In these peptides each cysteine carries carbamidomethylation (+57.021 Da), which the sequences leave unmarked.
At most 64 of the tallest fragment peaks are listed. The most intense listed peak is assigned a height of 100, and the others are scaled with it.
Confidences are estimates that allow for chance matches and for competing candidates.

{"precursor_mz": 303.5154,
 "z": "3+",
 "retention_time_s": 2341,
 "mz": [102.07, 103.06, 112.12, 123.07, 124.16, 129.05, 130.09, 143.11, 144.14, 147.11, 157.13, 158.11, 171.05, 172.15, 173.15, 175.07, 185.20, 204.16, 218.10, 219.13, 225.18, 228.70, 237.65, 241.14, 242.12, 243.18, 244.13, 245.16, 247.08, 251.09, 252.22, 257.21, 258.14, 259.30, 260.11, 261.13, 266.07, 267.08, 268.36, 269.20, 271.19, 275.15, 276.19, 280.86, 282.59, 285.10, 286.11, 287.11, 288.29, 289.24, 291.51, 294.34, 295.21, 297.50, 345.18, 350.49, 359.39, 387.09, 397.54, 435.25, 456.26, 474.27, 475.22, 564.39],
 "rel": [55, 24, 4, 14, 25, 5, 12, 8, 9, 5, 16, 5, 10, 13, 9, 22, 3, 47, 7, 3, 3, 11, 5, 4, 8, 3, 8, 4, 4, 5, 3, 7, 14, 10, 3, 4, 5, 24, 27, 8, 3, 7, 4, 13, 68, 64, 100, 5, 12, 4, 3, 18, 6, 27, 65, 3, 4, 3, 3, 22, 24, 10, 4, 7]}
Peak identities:
| m/z | ion |
|---|---|
| 175.07 | y1 |
| 288.29 | y2 |
| 345.18 | y3 |
| 474.27 | y4 |
| 237.65 | y4²⁺ |
| 294.34 | y5²⁺ |
| 435.25 | b4 |
| 218.10 | b4²⁺ |
| 564.39 | b5 |
| 282.59 | b5²⁺ |
| 157.13 | y1-H2O |
| 271.19 | y2-NH3 |
| 456.26 | y4-H2O |
| 297.50 | precursor-H2O³⁺ |
| 475.22 | y4 13C |
Plausible peptides:
1) AHILEGLR 0.99
Modifications: none | Chemical formula: C40H69N13O11 | Matched intensity: 33% | Bond coverage: 5 of 7 | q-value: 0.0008 | Protein: DNA gyrase subunit A (gyrA, P05653) | Location: 377-384 | Residues whose order the peaks leave open: A1-I3

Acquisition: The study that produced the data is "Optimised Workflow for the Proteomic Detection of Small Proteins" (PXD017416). The biological source of the sample is Bacillus subtilis subsp. subtilis str. 168. Sample conditions: strain: 168 trp+; material: cells; extract: trypsin digest; method: LTQ Orbitrap Elite, CID. Enzyme: trypsin. Acquired with CID fragmentation. Fragments were measured at unit resolution, so match them within 0.5 m/z.